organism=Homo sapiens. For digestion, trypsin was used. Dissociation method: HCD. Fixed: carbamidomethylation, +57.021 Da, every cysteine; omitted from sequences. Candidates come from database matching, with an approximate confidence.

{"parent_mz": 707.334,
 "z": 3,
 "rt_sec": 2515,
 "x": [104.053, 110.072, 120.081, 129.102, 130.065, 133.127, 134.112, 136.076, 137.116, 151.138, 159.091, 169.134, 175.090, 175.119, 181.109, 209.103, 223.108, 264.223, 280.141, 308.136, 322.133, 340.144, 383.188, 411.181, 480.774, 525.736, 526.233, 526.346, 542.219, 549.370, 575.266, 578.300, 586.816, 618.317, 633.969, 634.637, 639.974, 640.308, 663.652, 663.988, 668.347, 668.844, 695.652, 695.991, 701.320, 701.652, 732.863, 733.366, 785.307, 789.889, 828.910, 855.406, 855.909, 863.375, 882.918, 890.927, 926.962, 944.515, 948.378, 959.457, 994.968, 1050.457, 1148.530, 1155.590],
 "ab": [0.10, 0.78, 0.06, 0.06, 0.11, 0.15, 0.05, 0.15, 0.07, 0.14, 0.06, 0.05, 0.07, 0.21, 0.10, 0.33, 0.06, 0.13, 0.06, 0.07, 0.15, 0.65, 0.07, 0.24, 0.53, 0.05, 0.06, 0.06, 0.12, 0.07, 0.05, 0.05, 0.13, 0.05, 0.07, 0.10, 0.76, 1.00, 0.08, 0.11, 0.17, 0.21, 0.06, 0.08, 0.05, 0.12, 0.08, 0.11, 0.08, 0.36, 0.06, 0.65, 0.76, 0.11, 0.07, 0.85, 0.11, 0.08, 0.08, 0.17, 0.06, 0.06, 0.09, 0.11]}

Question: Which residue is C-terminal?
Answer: R, arginine.

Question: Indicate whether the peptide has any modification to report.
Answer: No reportable modification.

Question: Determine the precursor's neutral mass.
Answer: Neutral mass = 3 × (m/z − 1.00728) = 2118.980 Da.

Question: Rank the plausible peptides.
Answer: MAHAMNEYPDSCAVLVRR
Posterior probability: 99%

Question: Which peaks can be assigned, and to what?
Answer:
y1: 175.119
y8²⁺: 480.774
y10²⁺: 586.816
y11²⁺: 668.347
y12²⁺: 732.863
y13²⁺: 789.889
y14²⁺: 855.406
y15²⁺: 890.927
y16²⁺: 959.457
y16³⁺: 639.974
y17²⁺: 994.968
y17³⁺: 663.652
b3: 340.144
b4: 411.181
b5: 542.219
b7: 785.307
b8: 948.378
y4-NH3: 526.346
y10-NH3: 1155.590
y10-NH3²⁺: 578.300
b3-H2O: 322.133
a2: 175.090
a4: 383.188
precursor-NH3³⁺: 701.652
internal-AH-CO: 181.109
internal-AH: 209.103
internal-AHA: 280.141
immonium M: 104.053
immonium H: 110.072
immonium Y: 136.076
y16³⁺ 13C: 640.308
y17³⁺ 13C: 663.988
y11²⁺ 13C: 668.844
y12²⁺ 13C: 733.366
y14²⁺ 13C: 855.909